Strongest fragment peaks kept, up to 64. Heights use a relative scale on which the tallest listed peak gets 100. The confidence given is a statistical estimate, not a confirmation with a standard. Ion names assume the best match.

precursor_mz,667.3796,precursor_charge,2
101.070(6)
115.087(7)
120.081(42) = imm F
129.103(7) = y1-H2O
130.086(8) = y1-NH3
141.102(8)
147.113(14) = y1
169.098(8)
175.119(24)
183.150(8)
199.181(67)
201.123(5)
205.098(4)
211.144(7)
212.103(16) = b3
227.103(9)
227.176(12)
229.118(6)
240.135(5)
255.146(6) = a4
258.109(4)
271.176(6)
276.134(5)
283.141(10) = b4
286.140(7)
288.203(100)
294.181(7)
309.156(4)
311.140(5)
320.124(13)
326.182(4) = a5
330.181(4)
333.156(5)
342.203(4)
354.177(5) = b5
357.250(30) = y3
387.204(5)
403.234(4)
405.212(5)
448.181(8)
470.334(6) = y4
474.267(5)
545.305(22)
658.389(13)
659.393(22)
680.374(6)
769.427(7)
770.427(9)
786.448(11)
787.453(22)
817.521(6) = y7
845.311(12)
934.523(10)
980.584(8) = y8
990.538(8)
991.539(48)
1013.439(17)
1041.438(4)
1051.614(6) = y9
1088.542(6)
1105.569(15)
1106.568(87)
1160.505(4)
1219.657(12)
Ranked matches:
1. GGPAAYFVTLPIK 0.99
Mods: none | Calculated mass: 1332.7442 Da | Precursor error: +0.4 ppm | Cleavages seen: 7 of 12 | Source protein: Pyrrolidone-carboxylate peptidase (pcp, S5ZJT1) | Neutral mass: 1332.745 Da | Stretches of unproven order: G1-P3, F7-T9, P11-I12
Likely interfering peptide: IIDGFQIAADLR [z=2] - 175.119 (y1), 227.176 (b2), 288.203 (y2), 342.203 (b3), 474.267 (y4), 545.305 (y5), 658.389 (y6), 786.448 (y7), 990.538 (y9), 1105.569 (y10)

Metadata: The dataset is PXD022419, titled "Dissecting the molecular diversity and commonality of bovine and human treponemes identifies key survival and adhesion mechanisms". Conditions of this sample: organism: Treponema pedis; material: cell pellet. Proteins were cut into peptides with trypsin. Tandem mass spectra were obtained on Q Exactive.